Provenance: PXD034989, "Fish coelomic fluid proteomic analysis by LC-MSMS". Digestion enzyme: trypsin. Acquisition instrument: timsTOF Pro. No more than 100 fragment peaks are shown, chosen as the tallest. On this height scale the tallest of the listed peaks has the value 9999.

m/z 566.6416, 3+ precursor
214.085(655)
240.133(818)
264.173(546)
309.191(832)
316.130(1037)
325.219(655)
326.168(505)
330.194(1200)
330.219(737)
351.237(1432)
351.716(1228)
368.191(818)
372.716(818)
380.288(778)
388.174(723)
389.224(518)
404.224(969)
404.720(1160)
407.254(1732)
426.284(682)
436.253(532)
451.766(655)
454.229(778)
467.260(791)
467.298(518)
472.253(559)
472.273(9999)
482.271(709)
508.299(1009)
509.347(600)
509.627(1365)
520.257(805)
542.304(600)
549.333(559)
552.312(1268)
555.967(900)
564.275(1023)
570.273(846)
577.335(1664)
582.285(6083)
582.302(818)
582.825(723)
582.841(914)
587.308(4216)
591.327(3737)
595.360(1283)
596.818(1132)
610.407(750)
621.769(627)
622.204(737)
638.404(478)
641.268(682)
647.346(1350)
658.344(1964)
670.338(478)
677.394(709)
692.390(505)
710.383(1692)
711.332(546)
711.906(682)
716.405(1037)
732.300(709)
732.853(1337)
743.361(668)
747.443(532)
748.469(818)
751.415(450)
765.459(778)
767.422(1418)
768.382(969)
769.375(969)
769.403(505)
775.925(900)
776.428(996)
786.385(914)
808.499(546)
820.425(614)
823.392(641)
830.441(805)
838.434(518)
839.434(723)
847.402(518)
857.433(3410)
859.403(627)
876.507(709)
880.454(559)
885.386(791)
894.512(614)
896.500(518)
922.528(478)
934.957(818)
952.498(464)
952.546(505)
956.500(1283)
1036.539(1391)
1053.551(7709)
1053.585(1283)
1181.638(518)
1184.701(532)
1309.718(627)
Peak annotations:
472.273  y4
587.308  y5
658.344  y6
786.385  y7
857.433  y8
956.500  y9
1053.551  y10
1181.638  y11
591.327  y11^2+
1309.718  y12
711.906  y13^2+
775.925  y14^2+
389.224  b3
570.273  y5-NH3
768.382  y7-H2O
769.375  y7-NH3
839.434  y8-H2O
1036.539  y10-NH3
582.825  y11-NH3^2+
894.512  b8-H2O
710.383  b13-NH3^2+
767.422  b14-H2O^2+
325.219  internal-KPV
326.168  internal-DPL
467.260  internal-PVAQA
467.298  internal-LQKP
582.285  internal-PVAQAD
776.428  y14^2+ iso1
Plausible peptides:
#1 FQLQKPVAQADPLDK (0.99)
PTMs: none
Chemical formula: C77H124N20O23
Mass error: -7.0 ppm
Bonds covered: 11 of 14
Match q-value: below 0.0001
Protein match: Zona pellucida sperm-binding protein 4 (LOC109094050, A0A9Q9W7B3)
Protein positions: 54-68
Observed mass: 1696.903 Da
Residues the ladder does not order: P12-K15